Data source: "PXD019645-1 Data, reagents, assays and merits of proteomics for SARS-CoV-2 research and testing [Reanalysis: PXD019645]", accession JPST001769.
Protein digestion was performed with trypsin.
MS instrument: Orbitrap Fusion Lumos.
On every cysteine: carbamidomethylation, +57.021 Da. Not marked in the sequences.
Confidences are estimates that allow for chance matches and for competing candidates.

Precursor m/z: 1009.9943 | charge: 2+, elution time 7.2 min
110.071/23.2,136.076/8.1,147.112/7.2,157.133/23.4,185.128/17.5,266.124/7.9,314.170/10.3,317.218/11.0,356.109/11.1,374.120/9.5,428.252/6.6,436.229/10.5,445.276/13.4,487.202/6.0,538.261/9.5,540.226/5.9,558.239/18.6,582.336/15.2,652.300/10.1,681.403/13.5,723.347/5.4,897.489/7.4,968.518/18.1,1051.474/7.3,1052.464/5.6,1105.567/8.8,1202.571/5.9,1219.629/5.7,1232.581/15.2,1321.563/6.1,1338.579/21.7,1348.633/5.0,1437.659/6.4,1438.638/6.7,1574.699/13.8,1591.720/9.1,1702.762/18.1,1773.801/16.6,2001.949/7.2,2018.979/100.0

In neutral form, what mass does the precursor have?
The calculation (m/z − 1.00728) × 2 returns 2017.974 Da.

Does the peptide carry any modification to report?
No, none to report.

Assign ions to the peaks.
{"y(1) +K": 147.112, "y(3) +AV": 317.218, "y(4) +Q": 445.276, "y(5) +H": 582.336, "y(6) +V": 681.403, "y(9) +ATD": 968.518, "y(10) +H": 1105.567, "y(11) +N": 1219.629, "b(2) +AL": 185.128, "b(3) +E": 314.170, "b(5) +ED": 558.239, "b(9)": 1051.474, "b(12) +ATD": 1338.579, "b(13) +V": 1437.659, "b(14) +H": 1574.699, "b(15) +Q": 1702.762, "b(16) +A": 1773.801, "y(4)-NH3": 428.252, "b(5)-H2O": 540.226, "b(12)-NH3": 1321.563, "a(2)": 157.133, "p": 2018.979, "internal-HQ": 266.124, "internal-EED-H2O": 356.109, "internal-EED": 374.120, "internal-VHQA": 436.229, "internal-LEED": 487.202, "Imm-H": 110.071}

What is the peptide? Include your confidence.
ALEEDIENHATDVHQAVK, probability 0.99

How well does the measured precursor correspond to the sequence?
Since the calculated m/z is 1009.9925, the error works out to +1.8 ppm.

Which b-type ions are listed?
b2, b3, b5, b9, b12, b13, b14, b15 and b16.

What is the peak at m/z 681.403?
What appears at m/z 681.403 is y(6), namely the last 6 residues (VHQAVK), charge 1+.

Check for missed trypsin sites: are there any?
Count: 0.